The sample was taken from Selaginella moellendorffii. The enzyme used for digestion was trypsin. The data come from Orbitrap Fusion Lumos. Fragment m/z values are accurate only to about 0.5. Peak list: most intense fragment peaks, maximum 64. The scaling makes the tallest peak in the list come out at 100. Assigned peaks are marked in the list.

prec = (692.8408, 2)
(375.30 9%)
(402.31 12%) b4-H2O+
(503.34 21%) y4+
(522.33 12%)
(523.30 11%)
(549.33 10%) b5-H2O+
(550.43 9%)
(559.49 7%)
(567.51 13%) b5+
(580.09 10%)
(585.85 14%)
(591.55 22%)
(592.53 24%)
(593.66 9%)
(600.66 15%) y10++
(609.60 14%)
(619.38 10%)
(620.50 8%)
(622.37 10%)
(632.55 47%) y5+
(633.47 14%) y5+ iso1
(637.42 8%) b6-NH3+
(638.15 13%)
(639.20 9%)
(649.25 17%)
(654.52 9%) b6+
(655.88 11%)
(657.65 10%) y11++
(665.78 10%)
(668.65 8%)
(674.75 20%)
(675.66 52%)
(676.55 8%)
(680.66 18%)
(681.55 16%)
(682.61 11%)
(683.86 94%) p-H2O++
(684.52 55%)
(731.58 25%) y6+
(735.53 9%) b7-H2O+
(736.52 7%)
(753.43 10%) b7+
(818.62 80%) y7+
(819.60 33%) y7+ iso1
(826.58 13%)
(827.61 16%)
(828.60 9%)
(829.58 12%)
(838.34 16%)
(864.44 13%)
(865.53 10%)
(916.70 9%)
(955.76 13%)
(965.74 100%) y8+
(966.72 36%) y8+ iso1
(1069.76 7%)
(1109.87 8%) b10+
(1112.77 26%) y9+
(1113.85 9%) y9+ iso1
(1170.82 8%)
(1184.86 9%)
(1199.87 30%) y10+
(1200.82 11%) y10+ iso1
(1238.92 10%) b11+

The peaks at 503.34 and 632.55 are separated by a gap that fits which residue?
The distance between the peaks is 129.21, which fits the residue mass of glutamate (E), 129.04.

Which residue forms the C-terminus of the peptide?
It is lysine (K).

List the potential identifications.
ANSFFSVENLEK
Estimated confidence: 0.99

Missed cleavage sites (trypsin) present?
It has none.

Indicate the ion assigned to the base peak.
The peak at m/z 965.74 is y8+: the last 8 residues (FSVENLEK), charge 1+.

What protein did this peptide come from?
Protein TIC 40, chloroplastic (SELMODRAFT_437721, D8QP50), residues 260 to 271; it is shared, with other genes numbering 1.